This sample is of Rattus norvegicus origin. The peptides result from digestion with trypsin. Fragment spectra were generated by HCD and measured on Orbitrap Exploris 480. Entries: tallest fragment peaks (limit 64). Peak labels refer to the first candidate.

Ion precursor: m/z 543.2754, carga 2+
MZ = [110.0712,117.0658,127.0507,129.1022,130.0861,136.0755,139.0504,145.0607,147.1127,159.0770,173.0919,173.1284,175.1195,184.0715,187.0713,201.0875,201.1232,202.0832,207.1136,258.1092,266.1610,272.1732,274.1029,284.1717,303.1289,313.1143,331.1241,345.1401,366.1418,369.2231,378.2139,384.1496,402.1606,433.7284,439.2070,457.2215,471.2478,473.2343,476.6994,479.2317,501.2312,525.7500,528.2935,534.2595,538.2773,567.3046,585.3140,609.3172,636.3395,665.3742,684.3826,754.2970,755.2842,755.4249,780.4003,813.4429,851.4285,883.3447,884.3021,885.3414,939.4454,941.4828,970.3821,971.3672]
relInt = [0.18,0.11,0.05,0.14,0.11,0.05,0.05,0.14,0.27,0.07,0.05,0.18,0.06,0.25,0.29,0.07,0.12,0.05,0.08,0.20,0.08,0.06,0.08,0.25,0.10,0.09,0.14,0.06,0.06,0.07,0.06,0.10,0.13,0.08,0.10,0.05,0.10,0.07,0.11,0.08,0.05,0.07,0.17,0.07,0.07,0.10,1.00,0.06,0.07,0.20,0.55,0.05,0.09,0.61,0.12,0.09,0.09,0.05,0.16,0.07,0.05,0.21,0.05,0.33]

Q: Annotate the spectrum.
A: H immonium 110.07, a2 117.07, b2-H2O 127.05, y1-H2O 129.10, y1-NH3 130.09, b2 145.06, y1 147.11, int(GE-CO) 159.08, int(EA-CO) 173.09, b3-H2O 184.07, int(GE) 187.07, int(EA) 201.09, b3 202.08, int(GEA) 258.11, y2-H2O 266.16, int(SGE) 274.10, y2 284.17, a4 303.13, b4-H2O 313.11, b4 331.12, int(SGEA) 345.14, y7++ 378.21, b5-H2O 384.15, b5 402.16, y8-H2O++ 433.73, int(GPFH) 439.21, y9++ 471.25, a6 473.23, b6 501.23, y4 528.29, y5 585.31, y6 684.38, y7 755.42, y9 941.48

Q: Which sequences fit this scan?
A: GSGEAVGPFHK
Estimated confidence: firm, 99%

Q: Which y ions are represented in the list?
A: y1, y2, y4, y5, y6, y7 and y9.

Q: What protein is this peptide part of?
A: Vasopressin V1a receptor (Avpr1a, P30560), residues 264 to 274.

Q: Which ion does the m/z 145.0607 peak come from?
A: m/z 145.0607 is identified as b2, representing the first 2 residues (GS), charge 1+.

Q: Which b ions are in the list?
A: b2, b3, b4, b5 and b6.